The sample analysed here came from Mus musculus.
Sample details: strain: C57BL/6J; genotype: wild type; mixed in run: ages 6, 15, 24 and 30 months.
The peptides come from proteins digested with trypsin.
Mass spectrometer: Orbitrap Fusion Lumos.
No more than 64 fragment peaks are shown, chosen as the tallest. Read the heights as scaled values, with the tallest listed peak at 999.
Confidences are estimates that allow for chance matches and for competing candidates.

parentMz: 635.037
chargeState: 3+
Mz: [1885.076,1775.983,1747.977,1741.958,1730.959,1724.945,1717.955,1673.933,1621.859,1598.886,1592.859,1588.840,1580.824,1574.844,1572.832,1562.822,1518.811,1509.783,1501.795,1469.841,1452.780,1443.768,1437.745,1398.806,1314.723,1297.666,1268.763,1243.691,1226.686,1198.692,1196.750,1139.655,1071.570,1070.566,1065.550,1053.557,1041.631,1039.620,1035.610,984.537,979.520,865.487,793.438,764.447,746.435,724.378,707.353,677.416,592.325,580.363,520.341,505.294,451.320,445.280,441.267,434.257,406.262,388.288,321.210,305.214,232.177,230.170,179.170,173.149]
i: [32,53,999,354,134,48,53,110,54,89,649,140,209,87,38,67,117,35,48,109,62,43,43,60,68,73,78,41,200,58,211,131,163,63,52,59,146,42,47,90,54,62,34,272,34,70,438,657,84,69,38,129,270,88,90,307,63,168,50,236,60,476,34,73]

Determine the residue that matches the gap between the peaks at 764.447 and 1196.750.
Observed difference: 432.303. Matching residue: lysine (K) with a TMTpro tag. Residue mass: 432.302.

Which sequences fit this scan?
[+304.2071]-EASDK[+304.2071]SPEK[+304.2071]
Match probability: 99%

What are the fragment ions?
451.320: y1, 580.363: y2, 677.416: y3, 764.447: y4, 1196.750: y5, 1398.806: y7, 1469.841: y8, 434.257: b1, 505.294: b2, 592.325: b3, 707.353: b4, 1139.655: b5, 1226.686: b6, 1452.780: b8, 746.435: y4-H2O, 406.262: a1, 1198.692: a6, 305.214: cleaved tag

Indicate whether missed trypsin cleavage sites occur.
Number missed: 1, directly after K5.

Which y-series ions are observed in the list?
y1, y2, y3, y4, y5, y7 and y8.

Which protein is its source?
Mpv17-like protein (Mpv17l, Q99MS3), residues 186 to 194.

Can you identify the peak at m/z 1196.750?
The peak at m/z 1196.750 is the ion y5, which here means the last 5 residues (KSPEK), charge 1+.